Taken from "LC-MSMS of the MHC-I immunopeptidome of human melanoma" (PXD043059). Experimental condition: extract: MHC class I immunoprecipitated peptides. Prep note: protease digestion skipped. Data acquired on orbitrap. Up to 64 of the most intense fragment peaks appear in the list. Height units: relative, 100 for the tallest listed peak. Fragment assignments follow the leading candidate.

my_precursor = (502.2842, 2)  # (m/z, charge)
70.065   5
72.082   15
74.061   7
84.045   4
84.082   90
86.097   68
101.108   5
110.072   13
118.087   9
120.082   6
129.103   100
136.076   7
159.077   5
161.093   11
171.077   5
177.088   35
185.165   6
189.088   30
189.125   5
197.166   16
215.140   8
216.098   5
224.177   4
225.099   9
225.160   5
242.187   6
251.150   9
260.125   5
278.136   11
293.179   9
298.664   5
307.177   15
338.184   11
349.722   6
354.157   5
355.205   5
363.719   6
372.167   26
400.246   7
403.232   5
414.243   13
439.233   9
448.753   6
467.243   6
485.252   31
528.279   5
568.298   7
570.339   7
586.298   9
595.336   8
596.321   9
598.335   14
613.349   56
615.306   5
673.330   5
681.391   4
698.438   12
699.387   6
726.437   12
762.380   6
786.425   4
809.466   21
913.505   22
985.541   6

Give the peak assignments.
y2 +SA (177.088); y3 +T (278.136); y5 +HI (528.279); y6 +S (615.306); y7 +F (762.380); b2 +KL (242.187); b5 +FSH (613.349); b5^2+ (307.177); b6 +I (726.437); b6^2+ (363.719); b7^2+ +T (414.243); y2-18 (159.077); y3-18 (260.125); b2-18 (224.177); b2-17 (225.160); b5-18 (595.336); b5-17 (596.321); b5-17^2+ (298.664); b6-17^2+ (355.205); b7-18 (809.466); b8-18^2+ (448.753); a1 (101.108); a6 (698.438); int SHI (338.184); int FSH-18 (354.157); int FSH (372.167); int SHIT (439.233); int LFSH (485.252); imm(T) (74.061); imm(K-17) (84.082); imm(L/I) (86.097); imm(H) (110.072); imm(F) (120.082)

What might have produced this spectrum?
KLFSHITSA, probability 0.99